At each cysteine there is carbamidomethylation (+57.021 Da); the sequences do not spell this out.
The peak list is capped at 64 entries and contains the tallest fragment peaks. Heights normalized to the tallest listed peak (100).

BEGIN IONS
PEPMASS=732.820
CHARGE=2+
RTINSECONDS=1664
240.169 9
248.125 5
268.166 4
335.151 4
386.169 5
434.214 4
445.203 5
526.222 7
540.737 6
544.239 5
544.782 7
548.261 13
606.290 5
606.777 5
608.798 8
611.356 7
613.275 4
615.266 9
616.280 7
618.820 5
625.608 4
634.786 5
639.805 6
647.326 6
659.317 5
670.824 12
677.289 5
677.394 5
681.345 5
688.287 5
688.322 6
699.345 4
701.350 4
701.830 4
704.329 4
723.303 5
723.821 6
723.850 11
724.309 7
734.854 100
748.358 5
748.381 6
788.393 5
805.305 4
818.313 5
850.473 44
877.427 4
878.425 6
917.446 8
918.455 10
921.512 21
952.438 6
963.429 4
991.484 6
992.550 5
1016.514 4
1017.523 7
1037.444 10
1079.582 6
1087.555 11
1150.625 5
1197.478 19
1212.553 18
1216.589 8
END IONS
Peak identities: 335.151 -> y2, 434.214 -> y3, 548.261 -> y4, 647.326 -> y5, 748.381 -> y6, 877.427 -> y7, 1037.444 -> y8, 1197.478 -> y9, 268.166 -> b2, 818.313 -> b6, 240.169 -> a2, 723.821 -> prec-H2O 2+, 724.309 -> prec-NH3 2+
Ranked matches:
#1 [+26.0157]-IQCCETVNVCR, 85%
Explained intensity: 17%
Bond coverage: 8 of 10
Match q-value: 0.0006
Source protein: Mucin-5AC (MUC5AC, P98088)
Protein's organism: Homo sapiens
Residues whose order the peaks leave open: I1-Q2, C10-R11

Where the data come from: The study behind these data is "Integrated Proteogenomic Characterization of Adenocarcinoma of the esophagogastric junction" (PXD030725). Species of origin: Homo sapiens. Enzymatic digestion was performed using trypsin. Acquired on autoflex.